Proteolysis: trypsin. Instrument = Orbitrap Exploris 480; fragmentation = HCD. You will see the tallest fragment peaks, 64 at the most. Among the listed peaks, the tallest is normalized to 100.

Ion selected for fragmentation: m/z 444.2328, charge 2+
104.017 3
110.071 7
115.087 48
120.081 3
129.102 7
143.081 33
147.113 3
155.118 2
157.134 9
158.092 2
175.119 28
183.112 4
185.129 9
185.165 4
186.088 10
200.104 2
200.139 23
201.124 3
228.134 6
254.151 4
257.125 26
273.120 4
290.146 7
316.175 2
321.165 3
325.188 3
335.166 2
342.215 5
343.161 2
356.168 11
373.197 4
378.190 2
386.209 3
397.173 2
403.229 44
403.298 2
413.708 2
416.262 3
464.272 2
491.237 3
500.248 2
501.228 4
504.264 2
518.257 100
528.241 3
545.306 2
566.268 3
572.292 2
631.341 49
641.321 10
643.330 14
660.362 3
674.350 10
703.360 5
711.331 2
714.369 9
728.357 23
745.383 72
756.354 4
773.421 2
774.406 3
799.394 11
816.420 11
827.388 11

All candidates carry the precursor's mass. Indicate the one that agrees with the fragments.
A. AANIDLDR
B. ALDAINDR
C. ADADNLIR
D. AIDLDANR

A, sequence AANIDLDR.

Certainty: almost certain, 99%
Peak labels:
175.119 → y1
290.146 → y2
403.229 → y3
518.257 → y4
631.341 → y5
316.175 → y5^2
745.383 → y6
373.197 → y6^2
816.420 → y7
143.081 → b2
257.125 → b3
158.092 → y1-NH3
273.120 → y2-NH3
500.248 → y4-H2O
501.228 → y4-NH3
728.357 → y6-NH3
799.394 → y7-NH3
115.087 → a2
186.088 → AN internal
200.139 → NI-CO internal
228.134 → NI internal
343.161 → NID internal